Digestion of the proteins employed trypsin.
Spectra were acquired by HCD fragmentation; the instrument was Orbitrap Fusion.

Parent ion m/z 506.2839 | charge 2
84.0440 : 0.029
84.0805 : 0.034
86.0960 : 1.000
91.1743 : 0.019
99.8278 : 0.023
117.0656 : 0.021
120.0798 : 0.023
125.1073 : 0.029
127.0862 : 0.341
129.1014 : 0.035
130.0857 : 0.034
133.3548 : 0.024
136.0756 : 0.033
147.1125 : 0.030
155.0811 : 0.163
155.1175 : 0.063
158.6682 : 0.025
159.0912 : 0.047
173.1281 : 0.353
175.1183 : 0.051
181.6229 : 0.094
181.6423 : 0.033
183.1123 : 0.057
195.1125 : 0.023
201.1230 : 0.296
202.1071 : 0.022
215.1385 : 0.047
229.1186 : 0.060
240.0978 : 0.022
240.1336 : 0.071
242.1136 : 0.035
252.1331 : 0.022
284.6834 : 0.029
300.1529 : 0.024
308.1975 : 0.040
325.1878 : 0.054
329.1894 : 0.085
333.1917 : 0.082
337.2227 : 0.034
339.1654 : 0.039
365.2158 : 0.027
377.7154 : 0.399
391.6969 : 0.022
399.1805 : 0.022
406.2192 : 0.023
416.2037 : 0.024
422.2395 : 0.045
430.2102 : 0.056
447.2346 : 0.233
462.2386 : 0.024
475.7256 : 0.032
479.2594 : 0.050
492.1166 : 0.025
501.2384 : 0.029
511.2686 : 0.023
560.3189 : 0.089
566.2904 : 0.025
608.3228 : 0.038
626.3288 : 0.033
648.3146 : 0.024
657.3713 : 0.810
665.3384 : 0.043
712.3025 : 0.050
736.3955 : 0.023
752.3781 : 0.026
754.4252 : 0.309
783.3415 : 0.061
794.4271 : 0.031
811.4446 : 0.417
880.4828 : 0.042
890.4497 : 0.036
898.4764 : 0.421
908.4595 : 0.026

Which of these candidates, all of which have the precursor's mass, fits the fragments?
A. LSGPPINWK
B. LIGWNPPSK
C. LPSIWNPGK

A, i.e. LSGPPINWK.

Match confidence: 0.99
Marked peaks: 147.1125 y_1+, 333.1917 y_2+, 447.2346 y_3+, 560.3189 y_4+, 657.3713 y_5+, 329.1894 y_5++, 754.4252 y_6+, 377.7154 y_6++, 811.4446 y_7+, 898.4764 y_8+, 201.1230 b_2+, 129.1014 y_1-H2O+, 130.0857 y_1-NH3+, 430.2102 y_3-NH3+, 183.1123 b_2-H2O+, 240.1336 b_3-H2O+, 173.1281 a_2+, 127.0862 internal GP-CO, 155.0811 internal GP, 195.1125 internal PP, 242.1136 internal SGP, 252.1331 internal GPP, 308.1975 internal PPI, 325.1878 internal PIN, 339.1654 internal SGPP, 365.2158 internal GPPI, 422.2395 internal PPIN, 511.2686 internal PINW, 608.3228 internal PPINW, 84.0805 imm K-NH3, 86.0960 imm L/I, 159.0912 imm W